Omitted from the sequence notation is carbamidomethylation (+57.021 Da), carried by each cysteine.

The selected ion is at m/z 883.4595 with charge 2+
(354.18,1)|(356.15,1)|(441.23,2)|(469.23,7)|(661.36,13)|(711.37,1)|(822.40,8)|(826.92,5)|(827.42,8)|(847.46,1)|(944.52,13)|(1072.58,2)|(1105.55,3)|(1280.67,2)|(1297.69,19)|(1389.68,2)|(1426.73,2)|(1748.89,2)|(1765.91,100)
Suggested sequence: LPEEPQQPSVPFELR
Probability correct: 99%
Cleavages seen: 7 of 14
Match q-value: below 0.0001
Observed mass: 1764.904 Da
Residues the ladder does not order: P2-E3, P5-Q6, S9-V10, P11-R15
Peaks accounted for:
mz,ion
354.18,internal-PQQ
356.15,internal-PEE
441.23,a4
469.23,b4
661.36,y5
822.40,b7
826.92,y14(2+)
827.42,y14(2+)+i
847.46,y7
944.52,y8
1072.58,y9
1105.55,b10
1280.67,y11-17
1297.69,y11
1426.73,y12
1765.91,p

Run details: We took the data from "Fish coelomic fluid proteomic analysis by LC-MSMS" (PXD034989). The enzyme used for digestion was trypsin. Acquired on timsTOF Pro.